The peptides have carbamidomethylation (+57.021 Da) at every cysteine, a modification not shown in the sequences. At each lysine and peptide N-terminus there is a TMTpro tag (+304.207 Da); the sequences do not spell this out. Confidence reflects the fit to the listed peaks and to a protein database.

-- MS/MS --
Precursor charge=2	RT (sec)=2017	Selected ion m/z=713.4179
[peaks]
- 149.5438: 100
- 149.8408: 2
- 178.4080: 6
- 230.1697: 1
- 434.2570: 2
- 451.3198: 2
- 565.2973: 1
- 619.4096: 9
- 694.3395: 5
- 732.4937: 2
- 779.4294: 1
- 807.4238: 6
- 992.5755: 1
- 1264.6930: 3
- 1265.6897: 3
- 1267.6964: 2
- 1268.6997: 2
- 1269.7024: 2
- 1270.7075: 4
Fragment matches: 451.3198 -> y1 +K | 619.4096 -> y3 +PA | 732.4937 -> y4 +L | 992.5755 -> y6 +ME | 434.2570 -> b1 +E | 565.2973 -> b2 +M | 694.3395 -> b3 +E | 807.4238 -> b4 +L | 779.4294 -> a4
Best hit: EMELPAK (confidence 99%)
Modified residues: only the fixed ones
Mass error: +1.3 ppm
Intensity explained: 20%
Bond coverage: 5 of 6
Source protein: Plectin (PLEC, Q15149)
Protein positions: 463-469
Protein's organism: Homo sapiens
Precursor neutral mass: 1424.821 Da

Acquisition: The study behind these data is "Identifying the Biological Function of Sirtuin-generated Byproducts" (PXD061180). Organism: Homo sapiens. Sample details: strain: HCT116; material: cell lysate; extract: soluble fraction after 48-58 °C heat gradient; multiplexed treatments: water control, O-acetyl-ADP-ribose, ADP-ribose, nicotinamide, NAD, AMP (1 mM each). The proteins were cleaved with trypsin. Which instrument and fragmentation? Orbitrap Fusion Lumos and HCD.